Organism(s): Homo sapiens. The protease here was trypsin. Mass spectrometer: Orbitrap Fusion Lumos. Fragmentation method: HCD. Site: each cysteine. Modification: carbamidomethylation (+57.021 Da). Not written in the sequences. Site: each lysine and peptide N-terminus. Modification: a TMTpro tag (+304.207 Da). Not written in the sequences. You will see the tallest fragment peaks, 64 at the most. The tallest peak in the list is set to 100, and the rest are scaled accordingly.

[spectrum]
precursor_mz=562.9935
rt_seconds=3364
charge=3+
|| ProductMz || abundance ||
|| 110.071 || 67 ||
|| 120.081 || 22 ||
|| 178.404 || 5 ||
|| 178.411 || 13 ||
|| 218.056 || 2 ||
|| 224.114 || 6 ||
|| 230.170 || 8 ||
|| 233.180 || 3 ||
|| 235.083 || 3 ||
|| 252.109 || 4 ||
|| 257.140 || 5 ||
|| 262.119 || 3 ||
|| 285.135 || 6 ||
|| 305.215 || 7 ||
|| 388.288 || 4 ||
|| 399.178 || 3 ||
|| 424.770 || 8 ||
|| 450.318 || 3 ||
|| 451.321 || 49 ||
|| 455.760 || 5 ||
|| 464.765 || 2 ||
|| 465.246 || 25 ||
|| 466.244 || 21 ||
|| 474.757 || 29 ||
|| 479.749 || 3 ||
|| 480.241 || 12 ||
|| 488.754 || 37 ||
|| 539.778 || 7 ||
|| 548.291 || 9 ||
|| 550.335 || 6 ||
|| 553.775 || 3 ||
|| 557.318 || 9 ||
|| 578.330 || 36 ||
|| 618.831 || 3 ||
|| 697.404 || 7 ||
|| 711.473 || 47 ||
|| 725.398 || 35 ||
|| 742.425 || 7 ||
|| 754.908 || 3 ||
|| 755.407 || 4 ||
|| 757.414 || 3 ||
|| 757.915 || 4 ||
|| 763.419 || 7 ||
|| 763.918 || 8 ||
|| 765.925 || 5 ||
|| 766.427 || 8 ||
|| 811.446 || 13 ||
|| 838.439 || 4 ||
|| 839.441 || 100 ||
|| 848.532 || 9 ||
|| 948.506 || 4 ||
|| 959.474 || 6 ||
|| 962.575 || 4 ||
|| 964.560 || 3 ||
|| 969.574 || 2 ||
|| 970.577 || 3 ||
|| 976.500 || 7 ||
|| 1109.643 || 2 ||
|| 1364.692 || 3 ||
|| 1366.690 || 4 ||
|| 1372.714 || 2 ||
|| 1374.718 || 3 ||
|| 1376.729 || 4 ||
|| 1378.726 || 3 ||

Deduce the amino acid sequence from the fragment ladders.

Since the precursor at m/z 562.9935 has charge 3+, its neutral mass is 1685.959 Da.

y-ion series, C-terminus onward, starting at 19.018 (water plus a proton):
y1 451.321: +432.303 = K(+304.21)
y3 711.473: +260.152 = a gap that may be F + L/I (this step gives no order)
y4 848.532: +137.059 = H
y5 962.575: +114.043 = N
y6 1109.643: +147.068 = F
From the last y ion to the whole peptide (MH+): 577.32 = a gap that may be C(+57.02) + L/I, or S + W, after taking off the terminal +304.21 (this step gives no order)

b-ion series, N-terminus onward, starting at 1.007 (a proton):
b1 465.246: +464.239 = C(+57.02) with the terminal +304.21
b2 578.330: +113.084 = L/I
b3 725.398: +147.068 = F
b4 839.441: +114.043 = N
b5 976.500: +137.059 = H
What remains between the final b ion and the whole peptide (MH+, less water)? 692.46 = a gap, left open

Result: CLFNH<260.152>K, incomplete where a mass is shown. Each L may be isoleucine.

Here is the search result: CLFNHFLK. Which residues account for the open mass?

260.152: FL, 260.152 by calculation
The whole peptide comes to 1685.957 Da, against 1685.959 measured.

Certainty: 99%
Interpreted peaks:
110.071 → imm. H
120.081 → imm. F
224.114 → internal NH-CO
252.109 → internal NH
257.140 → internal HF-CO
262.119 → internal FN
285.135 → internal HF
305.215 → cleaved tag
399.178 → internal FNH
424.770 → y4++
451.321 → y1
465.246 → b1
479.749 → b5-H2O++
480.241 → b5-NH3++
488.754 → b5++
550.335 → a2
553.775 → b6-NH3++
557.318 → precursor-NH3+++
578.330 → b2
618.831 → b7++
697.404 → a3
711.473 → y3
725.398 → b3
811.446 → a4
839.441 → b4
848.532 → y4
948.506 → a5
959.474 → b5-NH3
962.575 → y5
976.500 → b5
1109.643 → y6